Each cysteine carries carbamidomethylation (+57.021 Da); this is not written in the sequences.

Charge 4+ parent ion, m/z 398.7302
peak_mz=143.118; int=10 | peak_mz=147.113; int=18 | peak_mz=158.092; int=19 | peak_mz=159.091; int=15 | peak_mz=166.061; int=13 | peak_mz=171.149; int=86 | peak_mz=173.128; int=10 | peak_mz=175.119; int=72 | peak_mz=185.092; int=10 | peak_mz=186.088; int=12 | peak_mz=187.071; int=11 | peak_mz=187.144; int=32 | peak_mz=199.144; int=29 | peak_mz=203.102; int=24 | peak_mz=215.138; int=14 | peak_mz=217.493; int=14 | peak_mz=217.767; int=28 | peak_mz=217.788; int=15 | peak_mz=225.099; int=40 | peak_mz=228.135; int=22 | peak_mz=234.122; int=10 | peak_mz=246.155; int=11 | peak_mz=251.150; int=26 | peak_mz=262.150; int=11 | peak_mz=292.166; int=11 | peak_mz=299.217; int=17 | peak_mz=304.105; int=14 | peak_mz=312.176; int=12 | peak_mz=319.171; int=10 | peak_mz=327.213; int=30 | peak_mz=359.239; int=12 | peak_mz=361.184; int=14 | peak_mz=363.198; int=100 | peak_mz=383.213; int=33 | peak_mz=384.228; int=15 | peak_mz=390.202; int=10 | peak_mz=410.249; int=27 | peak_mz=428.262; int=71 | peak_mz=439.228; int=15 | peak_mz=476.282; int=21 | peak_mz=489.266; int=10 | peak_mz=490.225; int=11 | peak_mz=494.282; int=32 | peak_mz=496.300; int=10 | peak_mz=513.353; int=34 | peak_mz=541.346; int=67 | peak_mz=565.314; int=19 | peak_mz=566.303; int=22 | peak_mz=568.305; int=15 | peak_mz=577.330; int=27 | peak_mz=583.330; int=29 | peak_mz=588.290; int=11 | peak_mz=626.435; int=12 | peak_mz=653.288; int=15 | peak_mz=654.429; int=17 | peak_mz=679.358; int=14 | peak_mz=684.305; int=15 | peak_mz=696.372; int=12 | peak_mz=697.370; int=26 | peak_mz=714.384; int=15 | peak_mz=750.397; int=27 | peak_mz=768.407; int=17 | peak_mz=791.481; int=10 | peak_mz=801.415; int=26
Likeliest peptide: RAVTLLHSHTITSR
Est. probability: 99%
Modified residues: none
Molecular formula: C68H118N24O20
Calculated mass: 1590.8954 Da
Matched intensity: 41%
Backbone bonds with an ion: 11 of 13
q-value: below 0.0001
Species: Bos taurus
Order taken from the database: R1-V3
Matched peaks:
peak_mz=143.118; int=10; ann=? | peak_mz=147.113; int=18; ann=? | peak_mz=158.092; int=19; ann=y1-NH3 | peak_mz=159.091; int=15; ann=? | peak_mz=166.061; int=13; ann=? | peak_mz=171.149; int=86; ann=? | peak_mz=173.128; int=10; ann=? | peak_mz=175.119; int=72; ann=y1 | peak_mz=185.092; int=10; ann=? | peak_mz=186.088; int=12; ann=? | peak_mz=187.071; int=11; ann=? | peak_mz=187.144; int=32; ann=? | peak_mz=199.144; int=29; ann=? | peak_mz=203.102; int=24; ann=? | peak_mz=215.138; int=14; ann=? | peak_mz=217.493; int=14; ann=? | peak_mz=217.767; int=28; ann=? | peak_mz=217.788; int=15; ann=? | peak_mz=225.099; int=40; ann=? | peak_mz=228.135; int=22; ann=? | peak_mz=234.122; int=10; ann=? | peak_mz=246.155; int=11; ann=? | peak_mz=251.150; int=26; ann=? | peak_mz=262.150; int=11; ann=y2 | peak_mz=292.166; int=11; ann=? | peak_mz=299.217; int=17; ann=a3 | peak_mz=304.105; int=14; ann=? | peak_mz=312.176; int=12; ann=? | peak_mz=319.171; int=10; ann=? | peak_mz=327.213; int=30; ann=b3 | peak_mz=359.239; int=12; ann=? | peak_mz=361.184; int=14; ann=? | peak_mz=363.198; int=100; ann=y3 | peak_mz=383.213; int=33; ann=? | peak_mz=384.228; int=15; ann=? | peak_mz=390.202; int=10; ann=? | peak_mz=410.249; int=27; ann=b4-H2O | peak_mz=428.262; int=71; ann=b4 | peak_mz=439.228; int=15; ann=internal SHTI | peak_mz=476.282; int=21; ann=y4 | peak_mz=489.266; int=10; ann=? | peak_mz=490.225; int=11; ann=? | peak_mz=494.282; int=32; ann=? | peak_mz=496.300; int=10; ann=? | peak_mz=513.353; int=34; ann=a5 | peak_mz=541.346; int=67; ann=b5 | peak_mz=565.314; int=19; ann=? | peak_mz=566.303; int=22; ann=? | peak_mz=568.305; int=15; ann=? | peak_mz=577.330; int=27; ann=y5 | peak_mz=583.330; int=29; ann=? | peak_mz=588.290; int=11; ann=? | peak_mz=626.435; int=12; ann=a6 | peak_mz=653.288; int=15; ann=? | peak_mz=654.429; int=17; ann=b6 | peak_mz=679.358; int=14; ann=? | peak_mz=684.305; int=15; ann=? | peak_mz=696.372; int=12; ann=y6-H2O | peak_mz=697.370; int=26; ann=? | peak_mz=714.384; int=15; ann=y6 | peak_mz=750.397; int=27; ann=? | peak_mz=768.407; int=17; ann=? | peak_mz=791.481; int=10; ann=b7 | peak_mz=801.415; int=26; ann=y7

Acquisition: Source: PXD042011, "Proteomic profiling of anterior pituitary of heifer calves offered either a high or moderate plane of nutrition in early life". The origin of the sample is Bos taurus. Experimental condition: material: anterior pituitary; time: 21 weeks of age. For digestion, trypsin was used. Precursors were fragmented using HCD; instrument: Q Exactive HF.